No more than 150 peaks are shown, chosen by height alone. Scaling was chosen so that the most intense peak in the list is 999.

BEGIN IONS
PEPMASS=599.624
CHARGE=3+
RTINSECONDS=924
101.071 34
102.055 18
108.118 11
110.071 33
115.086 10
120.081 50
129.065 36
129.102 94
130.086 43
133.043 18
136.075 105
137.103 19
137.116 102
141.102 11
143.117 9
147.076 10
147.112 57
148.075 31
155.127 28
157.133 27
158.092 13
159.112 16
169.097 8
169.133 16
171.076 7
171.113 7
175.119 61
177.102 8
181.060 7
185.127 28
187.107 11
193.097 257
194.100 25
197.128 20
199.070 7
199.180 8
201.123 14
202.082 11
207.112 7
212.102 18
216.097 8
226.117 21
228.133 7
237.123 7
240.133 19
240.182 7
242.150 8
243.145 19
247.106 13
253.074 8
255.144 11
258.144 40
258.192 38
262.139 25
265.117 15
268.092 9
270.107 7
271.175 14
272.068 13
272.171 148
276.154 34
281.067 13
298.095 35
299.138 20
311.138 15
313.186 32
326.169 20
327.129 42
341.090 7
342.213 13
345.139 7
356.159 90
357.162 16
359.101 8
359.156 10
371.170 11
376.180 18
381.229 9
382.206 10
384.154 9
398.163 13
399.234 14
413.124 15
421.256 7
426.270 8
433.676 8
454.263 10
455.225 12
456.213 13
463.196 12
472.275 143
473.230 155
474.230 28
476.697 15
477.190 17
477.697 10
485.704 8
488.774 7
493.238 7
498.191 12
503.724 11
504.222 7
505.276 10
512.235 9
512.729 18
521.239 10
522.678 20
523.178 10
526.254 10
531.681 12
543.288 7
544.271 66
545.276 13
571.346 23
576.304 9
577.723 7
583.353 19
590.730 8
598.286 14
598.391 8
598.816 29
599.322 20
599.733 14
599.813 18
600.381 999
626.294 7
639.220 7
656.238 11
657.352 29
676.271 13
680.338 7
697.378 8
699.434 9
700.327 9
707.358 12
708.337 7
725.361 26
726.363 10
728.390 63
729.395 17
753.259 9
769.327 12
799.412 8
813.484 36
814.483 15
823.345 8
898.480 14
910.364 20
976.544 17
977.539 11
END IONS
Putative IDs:
  C(+57.02)HDKDINSVAIAPNDK	confident
Formula: C74H121N23O27S; Monoisotopic mass: 1795.8523 Da; Explained intensity: 21%; Bond coverage: 12 of 15; Protein: Transducin beta-like protein 3 (TBL3, Q12788); Position in protein: 477-492; Measured neutral mass: 1795.850 Da; Order not fixed by the main ion series: C1-H2, K4-D5, N7-S8
Fragment matches: 147.112 (y1), 262.139 (y2), 376.180 (y3), 473.230 (y4), 237.123 (y4^2), 544.271 (y5), 657.352 (y6), 728.390 (y7), 298.095 (b2), 413.124 (b3), 656.238 (b5), 769.327 (b6), 485.704 (b8^2), 129.102 (y1-H2O), 130.086 (y1-NH3), 359.156 (y3-NH3), 455.225 (y4-H2O), 526.254 (y5-H2O), 639.220 (b5-NH3), 433.676 (b7-NH3^2), 476.697 (b8-H2O^2), 477.190 (b8-NH3^2), 133.043 (a1), 240.133 (internal SVA-H2O), 258.144 (internal SVA), 327.129 (internal PND), 398.163 (internal APND), 110.071 (immonium H), 474.230 (y4 M+1), 545.276 (y5 M+1), 729.395 (y7 M+1)

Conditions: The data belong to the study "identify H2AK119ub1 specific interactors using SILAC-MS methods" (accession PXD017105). The sample derives from Homo sapiens. Sample details: strain: HEK293T; material: nuclear extract pull-down; extract: mononucleosome pull-down, in-gel digest; bait: H2AK119ub1 mononucleosome and unmodified H2A mononucleosome mixed. The protease here was trypsin. Precursors were fragmented using HCD; instrument: Q Exactive.